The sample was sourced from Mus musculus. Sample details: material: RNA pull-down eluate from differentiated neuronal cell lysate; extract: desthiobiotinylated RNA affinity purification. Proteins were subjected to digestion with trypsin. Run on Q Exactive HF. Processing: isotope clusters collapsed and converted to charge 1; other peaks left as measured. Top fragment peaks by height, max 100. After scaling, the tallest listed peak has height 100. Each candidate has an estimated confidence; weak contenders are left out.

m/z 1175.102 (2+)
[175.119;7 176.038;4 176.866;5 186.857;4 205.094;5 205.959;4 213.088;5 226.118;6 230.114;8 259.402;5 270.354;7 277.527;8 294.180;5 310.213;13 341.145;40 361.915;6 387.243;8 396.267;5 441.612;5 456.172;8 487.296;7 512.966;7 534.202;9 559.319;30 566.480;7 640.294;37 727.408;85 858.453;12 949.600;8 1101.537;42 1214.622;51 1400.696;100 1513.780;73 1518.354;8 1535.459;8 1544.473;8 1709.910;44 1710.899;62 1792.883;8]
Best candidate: IADPDQPVLWLDQMPAPSLSR (90%)
Formula: C105H165N27O32S; Theoretical neutral mass: 2348.1835 Da; Intensity explained: 81%; Bond coverage: 9 of 20; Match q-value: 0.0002; Precursor neutral mass: 2348.189 Da
Ions assigned: y1 at 175.12, y5 at 559.32, y7 at 727.41, y8 at 858.45, y10 at 1101.54, y11 at 1214.62, y12 at 1400.70, y13 at 1513.78, y15 at 1709.91, b6 at 640.29, internal DP at 213.09, internal QP at 226.12, internal PVL at 310.21, internal PDQ at 341.15, internal DPDQ at 456.17, y15 isotope at 1710.90